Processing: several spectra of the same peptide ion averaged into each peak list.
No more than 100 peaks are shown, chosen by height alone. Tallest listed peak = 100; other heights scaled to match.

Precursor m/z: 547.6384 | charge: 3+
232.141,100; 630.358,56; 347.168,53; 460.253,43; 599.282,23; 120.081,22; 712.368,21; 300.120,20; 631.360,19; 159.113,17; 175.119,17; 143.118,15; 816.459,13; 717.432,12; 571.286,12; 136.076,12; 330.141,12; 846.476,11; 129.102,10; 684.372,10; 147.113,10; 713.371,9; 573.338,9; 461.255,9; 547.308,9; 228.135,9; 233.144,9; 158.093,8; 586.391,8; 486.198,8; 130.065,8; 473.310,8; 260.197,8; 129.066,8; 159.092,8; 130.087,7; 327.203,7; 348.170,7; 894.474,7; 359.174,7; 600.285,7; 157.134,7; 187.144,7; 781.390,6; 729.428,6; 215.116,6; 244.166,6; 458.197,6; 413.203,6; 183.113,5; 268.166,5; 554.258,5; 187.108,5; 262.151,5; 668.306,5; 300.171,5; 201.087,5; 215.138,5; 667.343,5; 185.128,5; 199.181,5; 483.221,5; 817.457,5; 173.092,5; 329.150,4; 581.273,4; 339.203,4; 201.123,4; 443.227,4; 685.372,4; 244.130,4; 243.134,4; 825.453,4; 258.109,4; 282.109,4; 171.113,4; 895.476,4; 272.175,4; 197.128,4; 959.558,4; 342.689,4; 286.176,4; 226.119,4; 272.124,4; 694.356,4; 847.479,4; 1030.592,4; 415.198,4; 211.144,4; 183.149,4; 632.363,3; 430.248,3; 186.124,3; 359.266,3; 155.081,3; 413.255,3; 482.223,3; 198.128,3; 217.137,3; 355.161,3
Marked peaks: y1 +R 175.12, y2 +G 232.14, y3 +N(deam) 347.17, y4 +I 460.25, y5 +L 573.34, y6 +G 630.36, y7 +V 729.43, y8 +S 816.46, b2 +LP 211.14, b4 +SD 413.20, b5 +W 599.28, b6 +L 712.37, b7 +L 825.45, y1-NH3 158.09, y2-NH3 215.12, y3-NH3 330.14, y4-NH3 443.23, b5-H2O 581.27, b6-H2O 694.36, b8-H2O 894.47, a2 183.15, a5 571.29, a6 684.37, int. GL-CO 143.12, int. SV-CO 159.11, int. GL 171.11, int. LS-H2O 183.11, int. SV 187.11, int. LS 201.12, int. SVG-H2O 226.12, int. SVG 244.13, int. WL-CO 272.18, int. PSD-H2O 282.11, int. PSD 300.12, int. WL 300.17, int. WLL 413.26, int. DWL 415.20, int. PSDW 486.20, W immonium 159.09, y2 iso1 233.14, y3 iso1 348.17, y4 iso1 461.26, b5 iso1 600.29, y6 iso1 631.36, y6 iso2 632.36, a6 iso1 685.37, b6 iso1 713.37, y8 iso1 817.46, b8-H2O iso1 895.48
Interpretation: LPSDWLLSVGLIN(deam)GR
How sure: 0.99
Mods: deamidation on N13; Molecular formula: C75H121N19O22

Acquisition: Derived from Escherichia coli. Peptide fragmentation: HCD.